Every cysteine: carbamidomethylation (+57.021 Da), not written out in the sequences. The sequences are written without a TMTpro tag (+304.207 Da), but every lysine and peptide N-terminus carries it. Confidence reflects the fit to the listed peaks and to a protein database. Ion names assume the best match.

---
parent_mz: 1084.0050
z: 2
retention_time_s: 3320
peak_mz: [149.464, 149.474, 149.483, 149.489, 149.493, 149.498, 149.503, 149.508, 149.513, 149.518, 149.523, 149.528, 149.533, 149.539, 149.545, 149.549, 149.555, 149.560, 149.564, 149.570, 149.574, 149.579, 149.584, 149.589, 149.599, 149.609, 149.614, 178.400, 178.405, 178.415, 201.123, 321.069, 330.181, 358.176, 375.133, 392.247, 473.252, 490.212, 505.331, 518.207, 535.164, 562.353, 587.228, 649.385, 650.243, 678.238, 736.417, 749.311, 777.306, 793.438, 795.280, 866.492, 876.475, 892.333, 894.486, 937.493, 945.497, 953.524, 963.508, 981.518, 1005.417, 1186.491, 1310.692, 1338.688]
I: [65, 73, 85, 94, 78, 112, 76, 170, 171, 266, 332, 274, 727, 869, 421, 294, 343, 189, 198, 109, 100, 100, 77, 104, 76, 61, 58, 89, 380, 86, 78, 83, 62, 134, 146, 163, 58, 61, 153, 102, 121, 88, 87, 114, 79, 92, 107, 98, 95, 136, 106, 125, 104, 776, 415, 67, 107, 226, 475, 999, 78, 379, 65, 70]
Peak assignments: 1186.491 -> y9, 392.247 -> b1, 505.331 -> b2, 562.353 -> b3, 649.385 -> b4, 736.417 -> b5, 793.438 -> b6, 894.486 -> b7, 981.518 -> b8, 1338.688 -> b11, 876.475 -> b7-18, 963.508 -> b8-18, 866.492 -> a7, 953.524 -> a8, 1310.692 -> a11, 358.176 -> internal-PPY, 375.133 -> internal-CVD, 518.207 -> internal-PPYC, 535.164 -> internal-CCVD, 678.238 -> internal-PPYCC, 777.306 -> internal-PPYCCV, 795.280 -> internal-PYCCVD
Possible peptides: {"SIGSSGTSPPYCCVDLY": "confident"}
Modified residues: only the fixed ones | Elemental formula: C87[13C]7H144N20[15N]2O32S2 | Precursor mass error: +0.9 ppm | Bond coverage: 9 of 16 | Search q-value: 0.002 | Organism: Homo sapiens | Observed mass: 2165.995 Da | Order taken from the database: P9-Y11, C12-Y17

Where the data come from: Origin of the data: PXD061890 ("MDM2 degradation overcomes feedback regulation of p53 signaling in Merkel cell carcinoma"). The sample comes from Homo sapiens. Protease used: trypsin. Mass spectrometer: Orbitrap Fusion Lumos. Fragmentation method: HCD.